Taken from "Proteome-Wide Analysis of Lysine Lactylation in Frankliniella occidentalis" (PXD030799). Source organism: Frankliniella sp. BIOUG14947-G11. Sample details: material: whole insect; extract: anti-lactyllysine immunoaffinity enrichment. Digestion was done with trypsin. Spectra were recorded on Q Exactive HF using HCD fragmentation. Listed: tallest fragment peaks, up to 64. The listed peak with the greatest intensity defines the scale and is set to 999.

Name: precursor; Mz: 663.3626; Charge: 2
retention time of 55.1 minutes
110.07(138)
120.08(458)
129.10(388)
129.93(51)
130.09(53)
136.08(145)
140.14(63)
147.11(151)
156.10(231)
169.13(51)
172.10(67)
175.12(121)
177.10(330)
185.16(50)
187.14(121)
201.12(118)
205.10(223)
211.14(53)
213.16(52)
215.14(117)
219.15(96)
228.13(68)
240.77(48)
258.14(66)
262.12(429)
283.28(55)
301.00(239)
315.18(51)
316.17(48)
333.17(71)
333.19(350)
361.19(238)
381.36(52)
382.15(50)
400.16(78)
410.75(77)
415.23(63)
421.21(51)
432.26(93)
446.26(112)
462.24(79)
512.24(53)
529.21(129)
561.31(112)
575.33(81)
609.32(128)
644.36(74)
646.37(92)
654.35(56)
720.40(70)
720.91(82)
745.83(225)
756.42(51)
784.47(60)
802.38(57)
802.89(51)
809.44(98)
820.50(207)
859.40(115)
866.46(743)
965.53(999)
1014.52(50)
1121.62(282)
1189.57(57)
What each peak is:
147.11	y1+
333.17	y3+
446.26	y4+
609.32	y5+
809.44	y6+
866.46	y7+
965.53	y8+
1121.62	y10+
561.31	y10++
205.10	b2+
262.12	b3+
361.19	b4+
129.10	y1-H2O+
130.09	y1-NH3+
258.14	y2-H2O+
177.10	a2+
333.19	a4+
654.35	p-H2O++
421.21	GK(lac)Y internal
120.08	imm(F)
136.08	imm(Y)
Best candidate: GFGVVGK(lac)YLGEK
Probability: 90%
Modifications: lactylation on K7; Calculated monoisotopic mass: 1324.7027 Da; Error: +6.0 ppm; Cleavages seen: 9 of 11; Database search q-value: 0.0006; Measured neutral mass: 1324.711 Da; Order not shown by the fragments: G1-F2, G10-E11